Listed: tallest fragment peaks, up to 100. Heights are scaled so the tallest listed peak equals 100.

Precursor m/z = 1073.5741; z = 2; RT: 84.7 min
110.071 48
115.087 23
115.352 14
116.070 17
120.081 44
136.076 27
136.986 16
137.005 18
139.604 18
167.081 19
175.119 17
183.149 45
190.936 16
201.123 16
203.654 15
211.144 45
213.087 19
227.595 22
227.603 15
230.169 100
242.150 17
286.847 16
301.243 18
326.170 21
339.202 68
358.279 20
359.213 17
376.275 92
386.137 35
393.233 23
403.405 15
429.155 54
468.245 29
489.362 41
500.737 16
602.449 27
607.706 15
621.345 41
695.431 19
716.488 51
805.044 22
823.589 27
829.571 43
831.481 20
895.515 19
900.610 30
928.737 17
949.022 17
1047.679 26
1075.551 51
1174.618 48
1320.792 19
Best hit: [Acetyl]-MDPLQEANGTFALNLLK[TMT6plex]
How sure: 0.99
Lower-ranked matches: nothing close
Calculated monoisotopic mass: 2145.1343 Da
Matched intensity: 40%
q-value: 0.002
Measured neutral mass: 2145.134 Da
Interpreted peaks:
| m/z | ion |
|---|---|
| 376.275 | y_1 |
| 489.362 | y_2 |
| 602.449 | y_3 |
| 716.488 | y_4 |
| 829.571 | y_5 |
| 900.610 | y_6 |
| 1047.679 | y_7 |
| 386.137 | b_3 |
| 326.170 | internal-DPL |
| 339.202 | internal-PLQ |
| 468.245 | internal-PLQE |
| 120.081 | immonium F |
| 230.169 | whole tag |

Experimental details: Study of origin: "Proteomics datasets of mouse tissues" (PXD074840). The sample derives from Mus musculus. The sample: strain: C57BL/6N; sex: male and female mixed in TMT set. Peptides were produced with trypsin as the protease. Instrument: Orbitrap Exploris 240, HCD.